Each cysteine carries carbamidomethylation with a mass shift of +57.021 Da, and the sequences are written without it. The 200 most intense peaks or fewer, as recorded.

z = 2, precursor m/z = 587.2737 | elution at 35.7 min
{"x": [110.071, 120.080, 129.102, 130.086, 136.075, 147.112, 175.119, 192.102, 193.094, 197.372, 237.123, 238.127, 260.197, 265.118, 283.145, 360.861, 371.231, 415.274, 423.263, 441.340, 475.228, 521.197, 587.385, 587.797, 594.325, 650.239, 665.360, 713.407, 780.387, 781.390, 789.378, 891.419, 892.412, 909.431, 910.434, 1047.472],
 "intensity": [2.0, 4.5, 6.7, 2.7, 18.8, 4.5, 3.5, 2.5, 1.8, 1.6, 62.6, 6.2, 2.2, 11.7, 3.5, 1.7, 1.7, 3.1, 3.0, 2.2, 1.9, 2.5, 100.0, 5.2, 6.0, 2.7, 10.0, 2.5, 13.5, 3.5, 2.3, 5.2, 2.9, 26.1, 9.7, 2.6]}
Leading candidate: TYEDAGNYIK
Certainty: very high
Cleavage: one end was not made by the enzyme | Residues the ladder does not order: T1-Y2, G6-N7
Annotated peaks: 129.102 = y1-H2O; 130.086 = y1-NH3; 136.075 = imm Y; 147.112 = y1; 237.123 = a2; 238.127 = a2 13C; 260.197 = y2; 265.118 = b2; 423.263 = y3; 594.325 = y5; 665.360 = y6; 780.387 = y7; 781.390 = y7 13C; 891.419 = y8-H2O; 909.431 = y8; 910.434 = y8 13C

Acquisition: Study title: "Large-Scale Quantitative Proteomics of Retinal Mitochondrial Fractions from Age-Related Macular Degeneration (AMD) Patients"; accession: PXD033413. Taxonomy: Homo sapiens. Recorded for this sample: material: retinal pigment epithelium, organelle-enriched fraction; clinical group: no AMD (Minnesota Grading System stage 1). Peptides were produced with trypsin as the protease. What were the spectra measured on? Orbitrap Fusion Lumos.